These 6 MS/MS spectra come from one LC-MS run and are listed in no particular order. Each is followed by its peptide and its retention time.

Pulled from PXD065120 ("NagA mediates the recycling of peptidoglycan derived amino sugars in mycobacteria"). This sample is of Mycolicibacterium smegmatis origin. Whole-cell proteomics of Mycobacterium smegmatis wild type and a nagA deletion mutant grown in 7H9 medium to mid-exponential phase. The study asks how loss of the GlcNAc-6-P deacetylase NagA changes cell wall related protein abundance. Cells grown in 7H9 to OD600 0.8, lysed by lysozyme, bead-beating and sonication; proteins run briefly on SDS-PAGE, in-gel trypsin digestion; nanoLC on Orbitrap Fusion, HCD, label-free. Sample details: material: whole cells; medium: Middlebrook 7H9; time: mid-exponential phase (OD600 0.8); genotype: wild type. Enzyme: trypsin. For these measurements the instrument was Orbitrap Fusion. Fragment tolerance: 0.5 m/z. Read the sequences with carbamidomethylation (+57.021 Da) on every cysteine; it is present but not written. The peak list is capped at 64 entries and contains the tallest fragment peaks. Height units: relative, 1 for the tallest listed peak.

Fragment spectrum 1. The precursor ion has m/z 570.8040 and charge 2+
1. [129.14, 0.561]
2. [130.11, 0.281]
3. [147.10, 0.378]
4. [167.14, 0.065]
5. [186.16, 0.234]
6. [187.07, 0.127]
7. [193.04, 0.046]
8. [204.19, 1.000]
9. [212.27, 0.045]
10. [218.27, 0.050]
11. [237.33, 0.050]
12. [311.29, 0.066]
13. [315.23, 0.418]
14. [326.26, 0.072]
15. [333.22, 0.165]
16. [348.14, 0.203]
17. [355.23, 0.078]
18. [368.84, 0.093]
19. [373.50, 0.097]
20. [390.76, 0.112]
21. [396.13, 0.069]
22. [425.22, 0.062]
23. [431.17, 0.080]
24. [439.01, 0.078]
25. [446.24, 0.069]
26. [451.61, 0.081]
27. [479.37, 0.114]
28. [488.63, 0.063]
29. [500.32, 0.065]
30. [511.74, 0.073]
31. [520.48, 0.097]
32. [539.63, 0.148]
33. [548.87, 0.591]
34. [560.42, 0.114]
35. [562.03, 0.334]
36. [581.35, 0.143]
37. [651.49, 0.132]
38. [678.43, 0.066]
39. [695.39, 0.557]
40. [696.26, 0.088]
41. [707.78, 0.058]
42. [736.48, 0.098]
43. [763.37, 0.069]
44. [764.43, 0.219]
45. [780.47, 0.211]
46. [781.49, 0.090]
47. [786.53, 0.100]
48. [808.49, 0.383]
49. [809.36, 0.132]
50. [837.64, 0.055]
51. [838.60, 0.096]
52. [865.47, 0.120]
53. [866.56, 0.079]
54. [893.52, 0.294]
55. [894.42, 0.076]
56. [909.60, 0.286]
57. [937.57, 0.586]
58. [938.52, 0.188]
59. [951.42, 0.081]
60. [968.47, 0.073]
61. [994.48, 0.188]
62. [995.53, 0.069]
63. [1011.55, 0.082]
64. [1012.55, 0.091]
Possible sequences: {"TPRPENLEGK": "high, 99%"}
Ions assigned: 129.14 (y1-H2O), 147.10 (y1), 186.16 (y2-H2O), 204.19 (y2), 315.23 (y3-H2O), 333.22 (y3), 355.23 (b3), 446.24 (y4), 520.48 (y9^2), 560.42 (y5), 562.03 (p-H2O^2), 581.35 (b5), 678.43 (b6-NH3), 695.39 (b6), 696.26 (b6 isotope), 780.47 (a7), 786.53 (y7), 808.49 (b7), 809.36 (b7 isotope), 937.57 (b8), 938.52 (b8 isotope), 994.48 (b9), 995.53 (b9 isotope)
tR = 21.6 min

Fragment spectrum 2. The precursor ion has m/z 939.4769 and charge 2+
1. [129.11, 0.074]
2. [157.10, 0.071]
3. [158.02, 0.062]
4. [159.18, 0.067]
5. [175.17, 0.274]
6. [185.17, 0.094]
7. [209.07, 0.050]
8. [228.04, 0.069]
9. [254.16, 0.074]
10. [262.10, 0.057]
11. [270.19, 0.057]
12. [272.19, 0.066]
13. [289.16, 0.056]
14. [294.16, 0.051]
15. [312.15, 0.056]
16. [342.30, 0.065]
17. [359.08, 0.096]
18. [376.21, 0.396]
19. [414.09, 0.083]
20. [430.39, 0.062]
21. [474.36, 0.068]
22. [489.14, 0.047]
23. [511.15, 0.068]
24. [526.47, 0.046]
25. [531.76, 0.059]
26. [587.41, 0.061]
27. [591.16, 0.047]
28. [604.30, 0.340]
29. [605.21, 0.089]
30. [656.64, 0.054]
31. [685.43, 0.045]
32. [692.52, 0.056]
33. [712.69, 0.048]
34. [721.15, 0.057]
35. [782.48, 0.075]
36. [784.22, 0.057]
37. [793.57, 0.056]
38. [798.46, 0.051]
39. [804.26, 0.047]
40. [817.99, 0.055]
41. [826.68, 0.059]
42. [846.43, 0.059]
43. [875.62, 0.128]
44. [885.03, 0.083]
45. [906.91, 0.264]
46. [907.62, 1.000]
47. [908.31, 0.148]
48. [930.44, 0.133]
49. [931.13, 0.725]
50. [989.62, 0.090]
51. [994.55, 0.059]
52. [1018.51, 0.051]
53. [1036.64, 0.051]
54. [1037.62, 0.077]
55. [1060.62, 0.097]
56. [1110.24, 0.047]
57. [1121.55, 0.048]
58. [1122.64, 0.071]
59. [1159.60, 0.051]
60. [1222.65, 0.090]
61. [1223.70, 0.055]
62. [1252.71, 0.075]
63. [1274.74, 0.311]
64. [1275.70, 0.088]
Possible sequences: {"RNNASIGIYAVDLDSNR": "high, 99%"}
Ions assigned: 129.11 (a1), 157.10 (y1-H2O), 175.17 (y1), 254.16 (b2-NH3), 272.19 (y2-NH3), 289.16 (y2), 376.21 (y3), 414.09 (b8^2), 587.41 (y5-NH3), 604.30 (y5), 605.21 (y5 isotope), 685.43 (a7), 798.46 (a8), 930.44 (p-H2O^2), 989.62 (b9), 1060.62 (b10), 1159.60 (b11), 1222.65 (y11), 1223.70 (y11 isotope), 1274.74 (b12), 1275.70 (b12 isotope)
tR = 55.0 min

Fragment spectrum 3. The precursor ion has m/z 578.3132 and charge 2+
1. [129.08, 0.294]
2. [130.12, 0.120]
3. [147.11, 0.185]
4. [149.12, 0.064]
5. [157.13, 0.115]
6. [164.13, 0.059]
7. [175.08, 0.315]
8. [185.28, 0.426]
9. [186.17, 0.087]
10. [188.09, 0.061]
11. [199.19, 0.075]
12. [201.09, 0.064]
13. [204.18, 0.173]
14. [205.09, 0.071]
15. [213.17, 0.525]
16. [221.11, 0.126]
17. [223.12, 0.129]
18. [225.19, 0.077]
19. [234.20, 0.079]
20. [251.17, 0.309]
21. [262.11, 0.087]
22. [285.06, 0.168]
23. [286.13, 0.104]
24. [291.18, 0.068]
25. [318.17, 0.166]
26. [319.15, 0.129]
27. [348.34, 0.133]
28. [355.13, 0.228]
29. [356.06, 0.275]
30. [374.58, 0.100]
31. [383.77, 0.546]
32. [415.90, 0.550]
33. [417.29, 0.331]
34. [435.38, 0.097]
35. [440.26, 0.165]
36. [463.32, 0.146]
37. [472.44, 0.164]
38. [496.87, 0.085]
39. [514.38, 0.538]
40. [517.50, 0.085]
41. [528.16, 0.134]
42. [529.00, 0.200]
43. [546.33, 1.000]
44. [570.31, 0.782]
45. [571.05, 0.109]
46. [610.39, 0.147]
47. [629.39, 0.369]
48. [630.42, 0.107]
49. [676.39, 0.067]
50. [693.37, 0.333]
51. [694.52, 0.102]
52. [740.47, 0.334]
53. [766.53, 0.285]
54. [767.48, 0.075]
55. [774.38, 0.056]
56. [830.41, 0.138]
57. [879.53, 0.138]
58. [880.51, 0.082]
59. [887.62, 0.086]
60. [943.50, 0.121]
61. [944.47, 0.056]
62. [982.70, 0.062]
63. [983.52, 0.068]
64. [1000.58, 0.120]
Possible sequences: {"VLLHM[Oxidation]PTGSGK": "high, 99%"}
Ions assigned: 129.08 (y1-H2O), 147.11 (y1), 185.28 (a2), 204.18 (y2), 213.17 (b2), 225.19 (y5^2), 291.18 (y3), 348.34 (y4), 415.90 (y8^2), 435.38 (a4), 463.32 (b4), 472.44 (y9^2), 529.00 (y10^2), 546.33 (y6), 610.39 (b5), 676.39 (y7-NH3), 693.37 (y7), 694.52 (y7 isotope), 830.41 (y8), 943.50 (y9), 944.47 (y9 isotope)
tR = 23.4 min

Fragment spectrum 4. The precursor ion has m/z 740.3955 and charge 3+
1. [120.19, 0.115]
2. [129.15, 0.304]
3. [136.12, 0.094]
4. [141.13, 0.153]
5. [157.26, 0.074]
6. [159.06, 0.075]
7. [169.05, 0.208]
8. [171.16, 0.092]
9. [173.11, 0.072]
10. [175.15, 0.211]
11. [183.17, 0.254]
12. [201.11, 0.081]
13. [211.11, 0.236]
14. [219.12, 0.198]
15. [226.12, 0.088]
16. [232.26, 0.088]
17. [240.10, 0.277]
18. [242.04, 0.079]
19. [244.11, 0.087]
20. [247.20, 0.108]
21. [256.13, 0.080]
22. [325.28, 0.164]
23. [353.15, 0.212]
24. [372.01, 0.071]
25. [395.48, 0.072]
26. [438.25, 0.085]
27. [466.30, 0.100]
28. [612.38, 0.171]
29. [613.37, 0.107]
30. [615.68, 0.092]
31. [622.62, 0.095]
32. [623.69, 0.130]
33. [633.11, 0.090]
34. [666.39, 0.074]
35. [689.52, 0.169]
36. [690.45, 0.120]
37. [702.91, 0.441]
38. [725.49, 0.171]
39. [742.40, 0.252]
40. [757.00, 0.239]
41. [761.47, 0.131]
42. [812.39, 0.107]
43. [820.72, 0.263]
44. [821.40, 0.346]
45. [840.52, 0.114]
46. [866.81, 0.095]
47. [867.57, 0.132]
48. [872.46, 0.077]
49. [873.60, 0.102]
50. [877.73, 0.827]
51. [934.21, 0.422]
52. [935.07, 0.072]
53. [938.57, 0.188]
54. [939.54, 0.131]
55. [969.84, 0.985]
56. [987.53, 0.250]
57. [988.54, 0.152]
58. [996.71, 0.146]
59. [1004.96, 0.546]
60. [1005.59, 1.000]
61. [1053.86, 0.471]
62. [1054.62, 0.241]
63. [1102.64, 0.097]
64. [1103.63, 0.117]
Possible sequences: {"LPAALIQGLRDYFGAHTYGR": "high, 99%"}
Ions assigned: 120.19 (immonium F), 136.12 (immonium Y), 157.26 (y1-H2O), 175.15 (y1), 183.17 (a2), 211.11 (b2), 232.26 (y2), 353.15 (b4), 466.30 (b5), 633.11 (y5), 689.52 (b7-H2O), 702.91 (y19^3), 757.00 (y13^2), 761.47 (y7), 821.40 (y14^2), 877.73 (y15^2 or b9), 934.21 (y16^2), 969.84 (y17^2), 1004.96 (y18^2), 1053.86 (y19^2)
tR = 93.2 min

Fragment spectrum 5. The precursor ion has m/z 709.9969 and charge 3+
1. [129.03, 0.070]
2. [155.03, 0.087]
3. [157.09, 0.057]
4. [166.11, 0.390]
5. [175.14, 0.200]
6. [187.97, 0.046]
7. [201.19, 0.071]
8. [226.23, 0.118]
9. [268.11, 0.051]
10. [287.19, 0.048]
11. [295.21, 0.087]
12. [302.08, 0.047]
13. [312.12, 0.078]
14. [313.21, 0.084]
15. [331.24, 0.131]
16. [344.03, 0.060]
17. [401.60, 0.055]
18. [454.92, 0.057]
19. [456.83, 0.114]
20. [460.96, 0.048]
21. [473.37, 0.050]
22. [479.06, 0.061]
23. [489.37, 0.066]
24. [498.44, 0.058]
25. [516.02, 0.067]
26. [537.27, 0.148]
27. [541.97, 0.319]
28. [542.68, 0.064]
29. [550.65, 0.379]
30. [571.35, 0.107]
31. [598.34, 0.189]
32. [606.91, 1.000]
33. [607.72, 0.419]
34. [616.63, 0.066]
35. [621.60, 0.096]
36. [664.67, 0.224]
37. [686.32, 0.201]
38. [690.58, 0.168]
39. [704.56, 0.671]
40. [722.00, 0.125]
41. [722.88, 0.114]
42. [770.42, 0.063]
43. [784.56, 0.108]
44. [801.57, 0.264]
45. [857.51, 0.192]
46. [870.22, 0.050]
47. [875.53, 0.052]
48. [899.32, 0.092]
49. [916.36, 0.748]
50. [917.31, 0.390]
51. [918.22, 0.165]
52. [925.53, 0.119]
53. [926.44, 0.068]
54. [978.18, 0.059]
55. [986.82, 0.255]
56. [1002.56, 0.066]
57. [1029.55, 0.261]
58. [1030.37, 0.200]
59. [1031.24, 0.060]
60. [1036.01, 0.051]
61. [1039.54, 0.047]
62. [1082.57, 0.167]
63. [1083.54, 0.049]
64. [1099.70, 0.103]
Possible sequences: {"RGGGGGEDDDLPGASAAGQERR": "high, 99%"}
Ions assigned: 157.09 (y1-H2O), 166.11 (y2^2), 175.14 (y1), 313.21 (y2-H2O), 331.24 (y2), 473.37 (y9^2), 550.65 (y11^2), 571.35 (b7 or y4-NH3), 606.91 (y12^2), 664.67 (y13^2), 686.32 (b8), 722.00 (y14^2), 857.51 (y8-NH3), 899.32 (b10-NH3 or b20^2), 916.36 (b10), 917.31 (b10 isotope), 986.82 (y21^2), 1002.56 (y10), 1029.55 (b11), 1030.37 (b11 isotope), 1082.57 (y11-NH3), 1083.54 (y11-NH3 isotope), 1099.70 (y11)
tR = 23.1 min

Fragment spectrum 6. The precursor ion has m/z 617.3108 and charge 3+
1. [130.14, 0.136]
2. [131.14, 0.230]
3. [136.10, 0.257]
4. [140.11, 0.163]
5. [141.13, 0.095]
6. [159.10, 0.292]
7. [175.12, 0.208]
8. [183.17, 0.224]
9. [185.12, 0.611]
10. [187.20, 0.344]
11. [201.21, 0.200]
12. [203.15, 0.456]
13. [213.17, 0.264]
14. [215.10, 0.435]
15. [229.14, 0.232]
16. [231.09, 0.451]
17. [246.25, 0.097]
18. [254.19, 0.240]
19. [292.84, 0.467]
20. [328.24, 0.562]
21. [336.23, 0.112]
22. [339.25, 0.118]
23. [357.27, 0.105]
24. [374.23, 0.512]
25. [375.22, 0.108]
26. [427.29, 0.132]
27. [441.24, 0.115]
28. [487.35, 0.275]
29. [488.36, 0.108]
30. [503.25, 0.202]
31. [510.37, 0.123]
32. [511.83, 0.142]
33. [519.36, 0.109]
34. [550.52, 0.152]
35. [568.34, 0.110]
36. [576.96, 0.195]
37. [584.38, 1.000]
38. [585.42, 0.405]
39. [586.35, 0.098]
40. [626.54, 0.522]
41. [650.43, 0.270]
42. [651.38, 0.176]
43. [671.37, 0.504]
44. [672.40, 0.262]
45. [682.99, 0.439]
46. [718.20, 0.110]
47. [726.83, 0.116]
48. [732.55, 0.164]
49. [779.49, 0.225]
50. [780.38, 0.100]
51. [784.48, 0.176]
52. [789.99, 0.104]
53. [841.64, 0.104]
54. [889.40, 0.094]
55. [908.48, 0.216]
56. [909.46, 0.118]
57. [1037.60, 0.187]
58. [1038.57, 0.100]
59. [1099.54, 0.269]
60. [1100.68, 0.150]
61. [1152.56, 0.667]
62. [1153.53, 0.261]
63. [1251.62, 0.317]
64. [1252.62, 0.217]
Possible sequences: {"GTLDVLVDEEEFEARK": "high, 99%"}
Ions assigned: 130.14 (y1-NH3), 131.14 (a2), 159.10 (b2), 254.19 (b3-H2O), 357.27 (y3-NH3), 374.23 (y3), 375.22 (y3 isotope), 503.25 (y4), 510.37 (y8-H2O^2), 519.36 (y8^2), 576.96 (y9^2), 626.54 (y10^2), 650.43 (y5), 682.99 (y11^2), 732.55 (y12^2), 779.49 (y6), 780.38 (y6 isotope), 789.99 (y13^2), 908.48 (y7), 909.46 (y7 isotope), 1037.60 (y8), 1038.57 (y8 isotope), 1152.56 (y9), 1153.53 (y9 isotope), 1251.62 (y10), 1252.62 (y10 isotope)
tR = 72.9 min